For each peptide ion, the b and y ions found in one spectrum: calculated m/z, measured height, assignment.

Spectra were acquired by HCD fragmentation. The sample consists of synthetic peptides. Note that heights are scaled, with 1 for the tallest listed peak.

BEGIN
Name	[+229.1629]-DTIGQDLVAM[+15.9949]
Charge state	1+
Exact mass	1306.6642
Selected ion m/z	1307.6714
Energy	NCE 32
# Mass	Rel. Int.	label
237.090	0.01	y2+
345.197	0.09	b1+
446.245	0.16	b2+
559.329	0.20	b3+
616.350	0.11	b4+
744.409	0.16	b5+
859.436	1.00	b6+
972.520	0.61	b7+
1071.588	0.53	b8+
1142.625	0.24	b9+
END

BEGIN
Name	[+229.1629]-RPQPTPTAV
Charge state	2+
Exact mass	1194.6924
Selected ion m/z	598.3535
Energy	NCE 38
# Mass	Rel. Int.	label
118.086	0.11	y1+
189.123	0.22	y2+
290.171	0.07	y3+
354.721	0.12	b4++
386.271	0.29	b1+
387.224	0.50	y4+
405.245	0.59	b5++
453.772	0.15	b6++
483.324	0.03	b2+
488.271	0.03	y5+
504.295	1.00	b7++
539.814	0.50	b8++
585.324	0.09	y6+
611.383	0.15	b3+
708.435	0.01	b4+
809.483	0.25	b5+
1007.584	0.07	b7+
1078.621	0.03	b8+
END

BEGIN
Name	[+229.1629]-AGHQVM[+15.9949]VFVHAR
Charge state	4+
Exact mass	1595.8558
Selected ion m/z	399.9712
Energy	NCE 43
# Mass	Rel. Int.	label
120.081	0.65	immonium F
175.119	0.50	y1+
192.111	0.17	y3++
241.645	0.02	y4++
246.156	0.37	y2+
248.147	0.18	b3++
301.207	0.24	b1+
312.177	1.00	b4++
315.180	0.01	y5++
358.229	0.60	b2+
361.711	0.33	b5++
383.215	0.41	y3+
435.229	0.13	b6++
482.283	0.20	y4+
495.288	0.57	b3+
623.346	0.08	b4+
629.352	0.14	y5+
722.415	0.02	b5+
728.420	0.04	y6+
END

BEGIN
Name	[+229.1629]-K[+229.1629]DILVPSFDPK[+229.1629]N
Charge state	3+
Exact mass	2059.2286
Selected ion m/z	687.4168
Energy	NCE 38
# Mass	Rel. Int.	label
133.061	0.01	y1+
294.189	0.03	y3++
294.218	0.01	b1++
351.731	0.79	b2++
408.273	0.53	b3++
464.815	1.00	b4++
490.319	0.04	y2+
514.349	0.43	b5++
517.279	0.05	y7++
562.876	0.01	b6++
587.371	0.73	y3+
606.392	0.03	b7++
702.455	0.08	b2+
737.440	0.04	b9++
815.539	0.07	b3+
849.467	0.03	y5+
928.623	0.14	b4+
936.499	0.04	y6+
1027.692	0.08	b5+
1033.552	0.12	y7+
END

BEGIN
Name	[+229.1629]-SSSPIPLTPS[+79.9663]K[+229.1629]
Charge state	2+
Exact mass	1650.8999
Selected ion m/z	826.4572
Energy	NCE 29
# Mass	Rel. Int.	label
317.202	0.13	b1+
376.276	0.26	y1+
404.234	0.14	b2+
491.266	0.46	b3+
543.274	0.02	y2+
588.319	0.05	b4+
640.327	0.10	y3+
701.403	1.00	b5+
798.456	0.04	b6+
911.540	0.18	b7+
951.511	0.10	y6+
1012.588	0.36	b8+
1109.640	0.01	b9+
1161.648	0.02	y8+
END